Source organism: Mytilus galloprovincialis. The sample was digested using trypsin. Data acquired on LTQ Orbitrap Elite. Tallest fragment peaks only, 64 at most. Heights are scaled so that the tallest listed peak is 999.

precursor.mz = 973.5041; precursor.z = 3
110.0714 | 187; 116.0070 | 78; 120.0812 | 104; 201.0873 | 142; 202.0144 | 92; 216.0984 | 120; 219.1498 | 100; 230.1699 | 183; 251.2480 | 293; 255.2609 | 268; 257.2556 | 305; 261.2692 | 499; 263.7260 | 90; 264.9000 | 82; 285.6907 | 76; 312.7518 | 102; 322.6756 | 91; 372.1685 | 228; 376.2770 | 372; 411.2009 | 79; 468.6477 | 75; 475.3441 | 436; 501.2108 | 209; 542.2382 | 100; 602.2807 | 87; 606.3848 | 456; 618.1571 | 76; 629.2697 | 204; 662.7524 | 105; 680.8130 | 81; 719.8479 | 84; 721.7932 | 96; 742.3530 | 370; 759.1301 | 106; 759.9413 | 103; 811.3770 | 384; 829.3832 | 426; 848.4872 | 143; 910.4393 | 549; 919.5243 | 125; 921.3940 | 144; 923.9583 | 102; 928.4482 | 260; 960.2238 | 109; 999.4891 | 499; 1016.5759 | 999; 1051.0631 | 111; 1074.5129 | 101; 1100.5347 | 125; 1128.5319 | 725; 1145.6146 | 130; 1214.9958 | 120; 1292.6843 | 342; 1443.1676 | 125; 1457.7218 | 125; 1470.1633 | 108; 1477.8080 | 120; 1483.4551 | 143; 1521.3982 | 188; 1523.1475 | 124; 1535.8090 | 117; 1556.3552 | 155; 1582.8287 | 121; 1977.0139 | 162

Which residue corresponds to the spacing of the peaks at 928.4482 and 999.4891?
Spacing 71.0409 -> alanine (A), residue mass 71.0371.

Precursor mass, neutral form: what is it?
The m/z less the proton mass (1.00728), all multiplied by 3, is 2917.490 Da.

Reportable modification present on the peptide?
Yes, this peptide has a TMT 6/10/11-plex tag on K24.

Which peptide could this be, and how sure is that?
AYHEQLSVAEITNAVFEPANQMVK(tmt) [99%]

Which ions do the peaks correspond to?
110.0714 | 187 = immonium H; 116.0070 | 78 = n/a; 120.0812 | 104 = immonium F; 201.0873 | 142 = internal-AE; 202.0144 | 92 = n/a; 216.0984 | 120 = internal-TN; 219.1498 | 100 = n/a; 230.1699 | 183 = whole tag; 251.2480 | 293 = n/a; 255.2609 | 268 = n/a; 257.2556 | 305 = n/a; 261.2692 | 499 = n/a; 263.7260 | 90 = n/a; 264.9000 | 82 = n/a; 285.6907 | 76 = n/a; 312.7518 | 102 = n/a; 322.6756 | 91 = n/a; 372.1685 | 228 = b3+; 376.2770 | 372 = y1+; 411.2009 | 79 = internal-PANQ; 468.6477 | 75 = n/a; 475.3441 | 436 = y2+; 501.2108 | 209 = b4+; 542.2382 | 100 = internal-PANQM; 602.2807 | 87 = n/a; 606.3848 | 456 = y3+; 618.1571 | 76 = n/a; 629.2697 | 204 = b5+; 662.7524 | 105 = n/a; 680.8130 | 81 = n/a; 719.8479 | 84 = b13-H2O++; 721.7932 | 96 = n/a; 742.3530 | 370 = b6+; 759.1301 | 106 = n/a; 759.9413 | 103 = n/a; 811.3770 | 384 = b7-H2O+; 829.3832 | 426 = b7+; 848.4872 | 143 = y5+; 910.4393 | 549 = b8-H2O+; 919.5243 | 125 = y6+; 921.3940 | 144 = n/a; 923.9583 | 102 = n/a; 928.4482 | 260 = b8+; 960.2238 | 109 = n/a; 999.4891 | 499 = b9+; 1016.5759 | 999 = y7+; 1051.0631 | 111 = n/a; 1074.5129 | 101 = n/a; 1100.5347 | 125 = a10+; 1128.5319 | 725 = b10+; 1145.6146 | 130 = y8+; 1214.9958 | 120 = n/a; 1292.6843 | 342 = y9+; 1443.1676 | 125 = n/a; 1457.7218 | 125 = n/a; 1470.1633 | 108 = n/a; 1477.8080 | 120 = n/a; 1483.4551 | 143 = n/a; 1521.3982 | 188 = n/a; 1523.1475 | 124 = n/a; 1535.8090 | 117 = n/a; 1556.3552 | 155 = n/a; 1582.8287 | 121 = n/a; 1977.0139 | 162 = n/a

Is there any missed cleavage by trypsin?
The peptide contains none.